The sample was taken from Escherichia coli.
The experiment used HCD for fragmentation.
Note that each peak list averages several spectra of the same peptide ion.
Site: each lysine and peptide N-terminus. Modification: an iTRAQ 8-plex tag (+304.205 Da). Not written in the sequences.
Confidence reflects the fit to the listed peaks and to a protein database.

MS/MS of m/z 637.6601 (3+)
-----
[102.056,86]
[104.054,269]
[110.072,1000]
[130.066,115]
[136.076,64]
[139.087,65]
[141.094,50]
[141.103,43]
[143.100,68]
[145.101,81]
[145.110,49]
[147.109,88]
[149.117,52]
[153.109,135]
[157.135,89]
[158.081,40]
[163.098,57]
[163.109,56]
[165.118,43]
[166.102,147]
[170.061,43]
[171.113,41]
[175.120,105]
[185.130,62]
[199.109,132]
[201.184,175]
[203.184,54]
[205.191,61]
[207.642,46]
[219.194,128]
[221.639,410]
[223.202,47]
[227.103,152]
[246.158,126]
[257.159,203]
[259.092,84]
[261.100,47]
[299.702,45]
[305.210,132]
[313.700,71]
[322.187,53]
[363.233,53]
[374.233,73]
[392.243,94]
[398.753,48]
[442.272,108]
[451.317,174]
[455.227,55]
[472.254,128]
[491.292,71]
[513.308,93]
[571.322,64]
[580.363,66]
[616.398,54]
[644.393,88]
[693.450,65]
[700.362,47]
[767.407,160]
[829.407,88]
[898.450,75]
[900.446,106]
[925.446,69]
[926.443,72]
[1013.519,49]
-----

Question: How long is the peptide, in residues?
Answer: A total of 14 residues.

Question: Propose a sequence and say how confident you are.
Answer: SPFMMLAEEVPEAR [high, 99%]

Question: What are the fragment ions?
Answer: 102.056: imm E; 104.054: imm M; 175.120: y1; 246.158: y2; 305.210: tag ion; 392.243: b1; 455.227: y4-NH3; 472.254: y4; 571.322: y5; 700.362: y6; 767.407: b4; 829.407: y7; 898.450: b5; 900.446: y8; 1013.519: y9